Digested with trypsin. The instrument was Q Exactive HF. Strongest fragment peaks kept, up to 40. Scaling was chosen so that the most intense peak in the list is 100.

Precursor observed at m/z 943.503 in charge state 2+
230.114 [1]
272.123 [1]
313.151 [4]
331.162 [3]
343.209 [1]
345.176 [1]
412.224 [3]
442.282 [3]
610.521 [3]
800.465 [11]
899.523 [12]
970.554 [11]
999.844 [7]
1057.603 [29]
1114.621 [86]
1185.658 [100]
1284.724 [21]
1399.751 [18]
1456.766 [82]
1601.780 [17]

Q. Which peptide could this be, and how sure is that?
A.
- TAGTVGDVAGSAVSVATPVAR - 99%

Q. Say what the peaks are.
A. y(4) (442.282); y(8) (800.465); y(9) (899.523); y(10) (970.554); y(11) (1057.603); y(12) (1114.621); y(13) (1185.658); y(14) (1284.724); y(15) (1399.751); y(16) (1456.766); b(3) (230.114); b(4) (331.162); b(4)-H2O (313.151); b(5)-H2O (412.224); int(VGD) (272.123); int(SAVS) (345.176)

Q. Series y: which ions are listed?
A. y4, y8, y9, y10, y11, y12, y13, y14, y15 and y16.